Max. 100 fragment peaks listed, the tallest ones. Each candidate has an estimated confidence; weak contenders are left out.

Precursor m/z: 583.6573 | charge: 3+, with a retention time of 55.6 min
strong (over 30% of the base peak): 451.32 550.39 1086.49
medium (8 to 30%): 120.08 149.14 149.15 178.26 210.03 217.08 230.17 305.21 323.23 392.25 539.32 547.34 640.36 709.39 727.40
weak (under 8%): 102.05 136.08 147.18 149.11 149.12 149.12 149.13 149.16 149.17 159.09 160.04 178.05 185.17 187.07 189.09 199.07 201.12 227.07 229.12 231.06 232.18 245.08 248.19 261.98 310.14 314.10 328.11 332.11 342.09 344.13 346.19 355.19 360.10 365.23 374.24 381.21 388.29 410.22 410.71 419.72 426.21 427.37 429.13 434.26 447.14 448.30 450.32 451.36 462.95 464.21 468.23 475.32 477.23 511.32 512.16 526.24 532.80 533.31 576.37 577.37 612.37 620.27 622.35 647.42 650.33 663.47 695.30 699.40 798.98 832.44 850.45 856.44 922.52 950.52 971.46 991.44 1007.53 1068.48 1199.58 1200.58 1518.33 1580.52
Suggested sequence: (+304.21)-SFTSEDDLVK(+304.21) (99%)
Modifications: a TMTpro tag on the N-terminus and a TMTpro tag on K10
Calculated monoisotopic mass: 1747.9489 Da
Bonds covered: 9 of 9
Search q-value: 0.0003
Protein match: AP-3 complex subunit beta-1 (Ap3b1, Q9Z1T1)
Location: 525-534
Precursor neutral mass: 1747.950 Da
Residues the ladder does not order: none
Identified fragments: {"y1": 451.32, "y2": 550.39, "y3": 663.47, "b1": 392.25, "b2": 539.32, "b3": 640.36, "b4": 727.40, "b5": 856.44, "b6": 971.46, "b7": 1086.49, "b8": 1199.58, "b3-H2O": 622.35, "b4-H2O": 709.39, "b7-H2O": 1068.48, "a2": 511.32, "a3": 612.37, "a4": 699.40, "internal TS": 189.09, "internal SE-H2O": 199.07, "internal DL-CO": 201.12, "internal SE": 217.08, "internal ED-H2O": 227.07, "internal DL": 229.12, "internal DD": 231.06, "internal ED": 245.08, "internal SED-H2O": 314.10, "internal SED": 332.11, "internal EDD-H2O": 342.09, "internal EDD": 360.10, "internal SEDD": 447.14, "imm(E)": 102.05, "imm(F)": 120.08, "cleaved tag": 305.21, "b8 isotope": 1200.58}

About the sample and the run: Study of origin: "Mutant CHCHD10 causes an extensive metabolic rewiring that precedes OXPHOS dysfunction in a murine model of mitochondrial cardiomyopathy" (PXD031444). The sample analysed here came from Mus musculus. Digest: trypsin. The peptide ions were fragmented by HCD; the mass spectrometer was Orbitrap Fusion Lumos.